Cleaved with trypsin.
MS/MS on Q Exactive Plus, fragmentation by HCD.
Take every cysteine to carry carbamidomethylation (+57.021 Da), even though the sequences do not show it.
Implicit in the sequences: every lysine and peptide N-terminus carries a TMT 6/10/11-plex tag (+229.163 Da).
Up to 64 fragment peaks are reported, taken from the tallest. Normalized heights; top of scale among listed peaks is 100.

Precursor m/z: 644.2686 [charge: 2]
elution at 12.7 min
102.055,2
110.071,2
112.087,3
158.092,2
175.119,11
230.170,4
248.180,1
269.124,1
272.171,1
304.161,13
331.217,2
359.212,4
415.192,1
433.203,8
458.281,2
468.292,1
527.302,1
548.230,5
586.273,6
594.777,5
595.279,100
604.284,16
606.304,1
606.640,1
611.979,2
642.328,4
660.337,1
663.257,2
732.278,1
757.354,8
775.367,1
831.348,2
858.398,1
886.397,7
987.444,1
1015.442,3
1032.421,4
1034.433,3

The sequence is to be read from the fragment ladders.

Precursor m/z = 644.2686, charge = 2+, neutral mass = 1286.523 Da.

y ions: C-terminus first, starting mass water plus a proton (19.018):
y1 175.119: +156.101 = R
y2 304.161: +129.042 = E
y3 433.203: +129.042 = E
y4 548.230: +115.027 = D
y5 663.257: +115.027 = D
MH+ exceeds the last y ion by 624.27, corresponding to an unassigned stretch

In the b series, reading runs from the N-terminus and begins at a proton (1.007):
b1 359.212: +358.205 = E with the terminal +229.16
b2 458.281: +99.069 = V

b 458.281 plus y 663.257 differs from the neutral mass plus two protons by 167.00 = S(+79.97)

Result: EVS(ph)DDEER, 1286.523 Da (calculated).

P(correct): 99%
Peak labels:
- imm(E), 102.055
- imm(R-NH3), 112.087
- y1-NH3, 158.092
- y1, 175.119
- intact tag, 230.170
- y2, 304.161
- a1, 331.217
- b1, 359.212
- y3-H2O, 415.192
- y3, 433.203
- b2, 458.281
- b3-H3PO4, 527.302
- y4, 548.230
- precursor-H3PO4++, 595.279
- b4-H3PO4, 642.328
- y5, 663.257
- y6-H3PO4, 732.278
- b5-H3PO4, 757.354
- y7-H3PO4, 831.348
- b6-H3PO4, 886.397
- b7-H3PO4, 1015.442